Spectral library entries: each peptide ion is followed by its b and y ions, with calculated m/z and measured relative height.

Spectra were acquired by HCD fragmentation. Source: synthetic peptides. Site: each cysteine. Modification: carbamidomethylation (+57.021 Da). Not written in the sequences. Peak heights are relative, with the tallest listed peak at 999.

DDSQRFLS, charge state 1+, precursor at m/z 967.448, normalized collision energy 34
219.134 9 y2
231.061 70 b2
318.093 53 b3
446.152 46 b4
522.303 57 y4
602.253 241 b5
650.362 63 y5
737.394 999 y6
749.321 102 b6
852.421 466 y7
862.405 159 b7

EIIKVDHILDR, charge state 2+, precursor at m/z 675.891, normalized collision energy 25
175.119 480 y1
243.134 448 b2
290.146 76 y2
356.218 146 b3
403.230 129 y3
434.238 29 y7++
484.313 85 b4
498.285 615 y8++
516.314 110 y4
531.321 18 b9++
554.827 999 y9++
583.381 249 b5
611.369 186 y10++
653.373 658 y5
698.408 289 b6
768.400 704 y6
835.467 57 b7
867.468 802 y7
948.551 68 b8
995.563 417 y8
1061.635 21 b9
1108.647 184 y9
1176.662 222 b10

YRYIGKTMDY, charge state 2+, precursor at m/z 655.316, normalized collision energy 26
182.081 172 y1
297.108 127 y2
507.265 179 b8++
564.779 999 b9++
573.784 324 y9++
596.319 129 b4
781.436 193 b6
882.483 77 b7

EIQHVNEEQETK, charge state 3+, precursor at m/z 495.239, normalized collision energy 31
147.113 550 y1
243.134 87 b2
248.160 999 y2
253.134 34 y4++
377.203 312 y3
439.199 33 y7++
505.262 855 y4
508.251 45 b4
554.257 31 b9++
557.262 484 y9++
607.320 44 b5
621.291 108 y10++
634.304 763 y5
677.833 41 y11++
763.347 522 y6
850.405 39 b7
877.390 523 y7
976.458 300 y8
979.448 37 b8
1113.517 30 y9

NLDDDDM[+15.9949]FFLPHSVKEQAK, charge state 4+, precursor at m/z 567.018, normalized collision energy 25
147.113 74 y1
218.150 11 y2
228.134 335 b2
343.161 32 b3
346.208 13 y3
379.552 67 y10+++
395.227 36 y7++
428.575 38 y11+++
458.188 13 b4
463.756 135 y8++
475.251 33 y4
477.598 103 y12+++
512.283 927 y9++
526.610 100 y13+++
564.952 143 y14+++
568.825 743 y10++
573.215 29 b5
603.294 129 y15+++
603.346 29 y5
641.637 143 y16+++
642.359 999 y11++
679.979 634 y17+++
683.307 16 b17+++
688.242 213 b6
702.414 18 y6
715.893 738 y12++
717.674 78 y18+++
789.411 106 y13++
835.277 169 b7
846.924 77 y14++
904.438 113 y15++
926.505 20 y8
961.951 24 y16++
982.346 36 b8
1023.558 70 y9
1024.457 17 b17++

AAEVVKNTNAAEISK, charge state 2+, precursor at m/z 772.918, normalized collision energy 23
143.081 95 b2
147.113 111 y1
234.145 565 y2
272.124 321 b3
347.229 356 y3
371.193 638 b4
470.261 656 b5
476.271 162 y4
499.767 40 b10++
535.285 102 b11++
538.291 136 y10++
547.309 111 y5
587.825 243 y11++
598.356 111 b6
599.807 293 b12++
618.346 44 y6
637.359 429 y12++
656.349 53 b13++
699.865 157 b14++
701.880 338 y13++
712.399 98 b7
732.389 123 y7
737.399 132 y14++
833.436 175 y8
927.489 83 b9
947.479 999 y9
998.527 91 b10
1069.564 66 b11
1075.574 632 y10
1174.643 358 y11
1198.606 241 b12
1311.690 282 b13
1398.722 99 b14

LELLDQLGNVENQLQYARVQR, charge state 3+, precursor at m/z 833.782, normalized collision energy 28
175.119 67 y1
243.134 564 b2
356.218 363 b3
638.349 46 y10++
702.871 92 y11++
712.388 87 b6
752.405 119 y12++
809.426 95 y13++
825.472 155 b7
837.937 999 y14++
894.479 389 y15++
958.508 311 y16++
1016.022 884 y17++
1072.564 493 y18++
1095.604 59 b10